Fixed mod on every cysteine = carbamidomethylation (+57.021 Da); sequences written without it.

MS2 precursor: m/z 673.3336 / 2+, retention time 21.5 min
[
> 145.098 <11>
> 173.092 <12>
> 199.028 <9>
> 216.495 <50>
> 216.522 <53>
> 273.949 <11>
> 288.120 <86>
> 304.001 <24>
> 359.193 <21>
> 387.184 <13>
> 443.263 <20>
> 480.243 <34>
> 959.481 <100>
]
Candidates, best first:
1. TADVPGSSSTPAQK [strong]
Error: +0.4 ppm; Intensity explained: 67%; Bond coverage: 4 of 13; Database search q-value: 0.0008; Source protein: Erythrocyte membrane protein band 4.1-like 4A (epb41l4a, E7F2L0); Protein positions: 623-636; Taxon: Danio rerio
Explained peaks: 959.481 [y10]; 288.120 [b3]; 480.243 [y10^2+]; 359.193 [a4]; 443.263 [y4]; 387.184 [b4]; 173.092 [b2]; 145.098 [a2]

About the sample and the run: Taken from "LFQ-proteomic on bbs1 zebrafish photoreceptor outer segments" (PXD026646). The sample originates from Danio rerio. Experimental condition: material: photoreceptor outer segments (retina); genotype: bbs1 knockout; time: adult, 5 months; extract: sucrose gradient enriched outer segments. Peptides were produced with trypsin as the protease. Peptides were fragmented with HCD and the spectra were recorded on Q Exactive HF.